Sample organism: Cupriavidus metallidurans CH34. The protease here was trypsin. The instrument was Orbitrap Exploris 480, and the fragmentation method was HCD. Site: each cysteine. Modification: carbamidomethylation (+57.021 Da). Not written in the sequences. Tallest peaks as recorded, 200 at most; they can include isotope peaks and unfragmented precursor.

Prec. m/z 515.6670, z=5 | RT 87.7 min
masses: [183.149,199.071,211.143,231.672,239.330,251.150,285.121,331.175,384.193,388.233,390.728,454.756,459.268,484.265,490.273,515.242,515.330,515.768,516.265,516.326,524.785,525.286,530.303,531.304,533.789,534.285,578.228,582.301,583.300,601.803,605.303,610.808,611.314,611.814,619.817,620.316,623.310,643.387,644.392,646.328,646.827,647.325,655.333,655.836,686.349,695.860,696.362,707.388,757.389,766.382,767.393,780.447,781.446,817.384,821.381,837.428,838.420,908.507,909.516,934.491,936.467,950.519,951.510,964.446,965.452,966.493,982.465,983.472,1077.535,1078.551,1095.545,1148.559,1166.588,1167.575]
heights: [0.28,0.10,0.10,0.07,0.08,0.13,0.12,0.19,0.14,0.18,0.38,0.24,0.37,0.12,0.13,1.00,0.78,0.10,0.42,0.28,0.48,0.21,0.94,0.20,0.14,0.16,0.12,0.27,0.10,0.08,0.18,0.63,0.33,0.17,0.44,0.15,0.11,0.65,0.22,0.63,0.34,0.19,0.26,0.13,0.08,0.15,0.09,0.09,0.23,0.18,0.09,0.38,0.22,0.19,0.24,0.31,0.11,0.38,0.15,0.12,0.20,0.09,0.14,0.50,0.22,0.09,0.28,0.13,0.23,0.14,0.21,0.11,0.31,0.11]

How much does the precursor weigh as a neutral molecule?
2573.299 Da, obtained as 5 × (m/z − 1.00728).

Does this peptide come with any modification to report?
Negative.

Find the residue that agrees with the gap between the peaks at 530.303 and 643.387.
The match is leucine or isoleucine (L/I): gap 113.084, residue mass 113.084.

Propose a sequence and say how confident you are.
ESLGVHPDFLAVAGDSAGAHLAAAAAR [99%]

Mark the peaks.
b2-H2O 199.071, internal HL 251.150, y4 388.233, y8 2+ 390.728, y10 2+ 454.756, y5 459.268, y11 2+ 490.273, y12-H2O 2+ 524.785, y12-H2O 2+ isotope 525.286, y6 530.303, y6 isotope 531.304, y12 2+ 533.789, y13-H2O 2+ 582.301, b6-H2O 605.303, y14-H2O 2+ 610.808, y14-H2O 2+ isotope 611.314, y14-H2O 2+ 2nd isotope 611.814, y14 2+ 619.817, y14 2+ isotope 620.316, b6 623.310, y7 643.387, y7 isotope 644.392, y15-H2O 2+ 646.328, y15-H2O 2+ isotope 646.827, y15-H2O 2+ 2nd isotope 647.325, y15 2+ 655.333, y15 2+ isotope 655.836, y16-H2O 2+ 695.860, y16-H2O 2+ isotope 696.362, y8 780.447, y8 isotope 781.446, b8-H2O 817.384, y10 908.507, y10 isotope 909.516, b9-H2O 964.446, b9-H2O isotope 965.452, b9 982.465, b9 isotope 983.472, b10-H2O 1077.535, b10 1095.545, b11-H2O 1148.559, b11 1166.588

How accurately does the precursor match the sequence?
Theoretical m/z 515.6670; mass error 0.0 ppm.